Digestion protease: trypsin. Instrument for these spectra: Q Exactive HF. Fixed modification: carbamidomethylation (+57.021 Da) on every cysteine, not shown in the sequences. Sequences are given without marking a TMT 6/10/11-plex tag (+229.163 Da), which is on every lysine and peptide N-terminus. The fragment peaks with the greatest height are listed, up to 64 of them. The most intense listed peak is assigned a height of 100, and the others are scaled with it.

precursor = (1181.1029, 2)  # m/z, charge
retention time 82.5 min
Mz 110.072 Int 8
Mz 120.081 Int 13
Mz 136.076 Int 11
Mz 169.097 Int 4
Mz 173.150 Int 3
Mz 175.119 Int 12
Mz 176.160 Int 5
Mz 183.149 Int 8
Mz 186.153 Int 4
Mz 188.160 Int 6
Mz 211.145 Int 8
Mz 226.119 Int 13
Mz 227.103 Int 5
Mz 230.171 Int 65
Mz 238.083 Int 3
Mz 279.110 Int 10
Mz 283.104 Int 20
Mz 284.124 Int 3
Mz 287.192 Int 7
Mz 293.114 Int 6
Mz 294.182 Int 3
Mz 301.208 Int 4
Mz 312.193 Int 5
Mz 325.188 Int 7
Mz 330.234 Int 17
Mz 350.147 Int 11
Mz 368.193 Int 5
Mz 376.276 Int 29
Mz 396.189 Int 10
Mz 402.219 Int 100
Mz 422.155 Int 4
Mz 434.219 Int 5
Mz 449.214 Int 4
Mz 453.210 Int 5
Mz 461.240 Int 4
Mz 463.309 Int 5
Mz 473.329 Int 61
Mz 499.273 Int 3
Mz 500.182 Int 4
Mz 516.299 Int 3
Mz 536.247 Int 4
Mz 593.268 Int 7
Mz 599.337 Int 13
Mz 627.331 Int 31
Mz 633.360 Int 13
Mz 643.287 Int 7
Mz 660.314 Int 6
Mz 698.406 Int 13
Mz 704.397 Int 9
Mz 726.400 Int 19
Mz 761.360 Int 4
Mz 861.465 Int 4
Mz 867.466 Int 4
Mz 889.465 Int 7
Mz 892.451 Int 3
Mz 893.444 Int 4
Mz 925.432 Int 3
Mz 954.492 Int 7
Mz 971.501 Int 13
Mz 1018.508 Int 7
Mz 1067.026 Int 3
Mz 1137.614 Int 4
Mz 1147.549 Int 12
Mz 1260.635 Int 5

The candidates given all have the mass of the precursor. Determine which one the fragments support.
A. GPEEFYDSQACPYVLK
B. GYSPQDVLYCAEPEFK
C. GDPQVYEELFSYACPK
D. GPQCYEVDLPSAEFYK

Best fit: C

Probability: 0.99
Peak labels:
402.219  b(2)
230.171  intact tag
473.329  y(2)
627.331  b(4)
376.276  y(1)
726.400  b(5)
633.360  y(3)
698.406  a(5)
226.119  internal-PQ
599.337  a(4)
120.081  Imm-F
1147.549  b(8)
136.076  Imm-Y
704.397  y(4)
287.192  b(1)
954.492  y(6)
1018.508  b(7)
325.188  internal-PQV
889.465  b(6)
293.114  internal-YE
1260.635  b(9)
861.465  a(6)
422.155  internal-YEE
867.466  y(5)
499.273  b(3)